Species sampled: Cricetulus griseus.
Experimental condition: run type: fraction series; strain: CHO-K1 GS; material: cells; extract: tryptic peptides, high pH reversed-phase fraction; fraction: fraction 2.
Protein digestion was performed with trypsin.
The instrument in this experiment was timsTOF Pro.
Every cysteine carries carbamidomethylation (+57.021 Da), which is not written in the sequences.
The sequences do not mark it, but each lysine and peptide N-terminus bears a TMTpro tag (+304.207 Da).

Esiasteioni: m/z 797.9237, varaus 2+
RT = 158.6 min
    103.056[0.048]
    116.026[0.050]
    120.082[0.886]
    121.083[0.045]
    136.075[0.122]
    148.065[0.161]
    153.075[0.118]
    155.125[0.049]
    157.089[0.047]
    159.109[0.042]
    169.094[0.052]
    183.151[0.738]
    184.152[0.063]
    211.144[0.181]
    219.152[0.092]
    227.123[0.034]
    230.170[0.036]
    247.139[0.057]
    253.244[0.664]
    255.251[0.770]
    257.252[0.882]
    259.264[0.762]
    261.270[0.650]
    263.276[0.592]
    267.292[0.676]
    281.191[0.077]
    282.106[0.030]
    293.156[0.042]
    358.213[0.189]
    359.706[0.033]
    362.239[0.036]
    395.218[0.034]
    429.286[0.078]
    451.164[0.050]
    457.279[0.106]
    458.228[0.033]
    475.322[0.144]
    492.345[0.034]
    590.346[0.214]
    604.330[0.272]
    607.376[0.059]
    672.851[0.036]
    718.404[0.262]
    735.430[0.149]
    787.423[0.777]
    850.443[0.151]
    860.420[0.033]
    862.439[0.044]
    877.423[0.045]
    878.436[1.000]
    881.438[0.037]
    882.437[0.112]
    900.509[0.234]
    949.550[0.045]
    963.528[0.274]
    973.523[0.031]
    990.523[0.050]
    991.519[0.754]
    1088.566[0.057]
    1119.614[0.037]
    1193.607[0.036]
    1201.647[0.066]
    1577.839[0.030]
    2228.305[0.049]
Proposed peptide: GIDQCIPLFVE
Posterior probability: 99%
Modified residues: only the fixed ones; Elemental formula: C66[13C]7H116N14[15N]2O21S; Share of listed intensity explained: 33%; Backbone bonds with an ion: 8 of 10; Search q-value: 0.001; Observed mass: 1593.833 Da; Residues the ladder does not order: F9-E11
Fragment matches:
imm F	120.082
int PLF	358.213
b1	362.239
int PLFV	457.279
b2	475.322
b3	590.346
y5	604.330
b4	718.404
a5	850.443
b5-H2O	860.420
b5	878.436
a6	963.528
b6-H2O	973.523
b6	991.519
b7	1088.566
b8	1201.647